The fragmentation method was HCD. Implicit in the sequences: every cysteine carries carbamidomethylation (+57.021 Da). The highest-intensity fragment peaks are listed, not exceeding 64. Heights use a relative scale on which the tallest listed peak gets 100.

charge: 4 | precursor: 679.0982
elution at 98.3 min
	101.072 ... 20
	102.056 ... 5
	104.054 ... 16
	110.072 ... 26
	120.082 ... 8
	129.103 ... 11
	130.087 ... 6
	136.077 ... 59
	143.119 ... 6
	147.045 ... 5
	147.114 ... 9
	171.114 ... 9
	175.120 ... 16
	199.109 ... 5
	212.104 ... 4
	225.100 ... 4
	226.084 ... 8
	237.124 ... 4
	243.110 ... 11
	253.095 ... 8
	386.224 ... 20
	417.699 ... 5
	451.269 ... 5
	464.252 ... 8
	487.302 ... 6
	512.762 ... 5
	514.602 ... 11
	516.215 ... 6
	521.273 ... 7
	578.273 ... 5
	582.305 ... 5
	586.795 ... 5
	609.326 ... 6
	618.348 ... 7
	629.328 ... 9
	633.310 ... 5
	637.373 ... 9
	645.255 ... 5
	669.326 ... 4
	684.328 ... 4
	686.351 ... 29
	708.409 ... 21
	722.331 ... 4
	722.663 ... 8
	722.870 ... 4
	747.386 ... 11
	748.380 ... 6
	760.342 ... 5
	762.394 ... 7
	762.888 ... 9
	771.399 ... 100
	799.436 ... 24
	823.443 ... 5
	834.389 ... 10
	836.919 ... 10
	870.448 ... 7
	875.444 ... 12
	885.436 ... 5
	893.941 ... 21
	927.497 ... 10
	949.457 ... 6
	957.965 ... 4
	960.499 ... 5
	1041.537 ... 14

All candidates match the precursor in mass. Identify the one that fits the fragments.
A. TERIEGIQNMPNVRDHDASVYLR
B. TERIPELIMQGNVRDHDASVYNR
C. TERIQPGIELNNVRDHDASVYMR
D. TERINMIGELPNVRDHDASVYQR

Option A, TERIEGIQNMPNVRDHDASVYLR.

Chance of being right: 99%
Assigned peaks: imm. Q 101.072 | imm. E 102.056 | imm. M 104.054 | imm. H 110.072 | imm. Y 136.077 | internal GI-CO 143.119 | internal GI 171.114 | y1 175.120 | internal PN 212.104 | internal DH-CO 225.100 | internal QN 243.110 | internal DH 253.095 | y3 451.269 | b8++ 464.252 | b9-NH3++ 512.762 | y13+++ 514.602 | b9++ 521.273 | internal PNVRD 582.305 | b10++ 586.795 | b5 629.328 | y5 637.373 | b17+++ 669.326 | b6 686.351 | y6 708.409 | y12++ 722.870 | y13-H2O++ 762.394 | y13-NH3++ 762.888 | y13++ 771.399 | b7 799.436 | y7 823.443 | y14++ 836.919 | y15-NH3++ 885.436 | y15++ 893.941 | b8 927.497 | y16-NH3++ 949.457 | y16++ 957.965 | y8 960.499 | b9 1041.537